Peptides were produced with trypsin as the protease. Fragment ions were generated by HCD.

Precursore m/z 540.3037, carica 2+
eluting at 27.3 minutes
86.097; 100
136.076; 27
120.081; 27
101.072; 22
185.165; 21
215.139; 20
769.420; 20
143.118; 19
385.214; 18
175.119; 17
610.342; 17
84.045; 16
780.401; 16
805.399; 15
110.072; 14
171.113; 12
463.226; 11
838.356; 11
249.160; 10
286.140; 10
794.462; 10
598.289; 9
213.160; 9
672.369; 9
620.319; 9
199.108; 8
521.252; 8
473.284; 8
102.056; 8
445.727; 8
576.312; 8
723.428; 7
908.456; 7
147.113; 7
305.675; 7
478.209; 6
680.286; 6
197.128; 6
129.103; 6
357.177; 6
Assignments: 175.119 [y_1] | 473.284 [y_4] | 610.342 [y_5] | 305.675 [y_5++] | 723.428 [y_6] | 794.462 [y_7] | 286.140 [b_3] | 357.177 [b_4] | 86.097 [immonium L/I] | 110.072 [immonium H]
First choice: GDIALHLNAR (confidence 0.99)
Theoretical neutral mass: 1078.5883 Da | Precursor mass error: +4.2 ppm | Intensity explained: 34% | Cleavages seen: 5 of 9 | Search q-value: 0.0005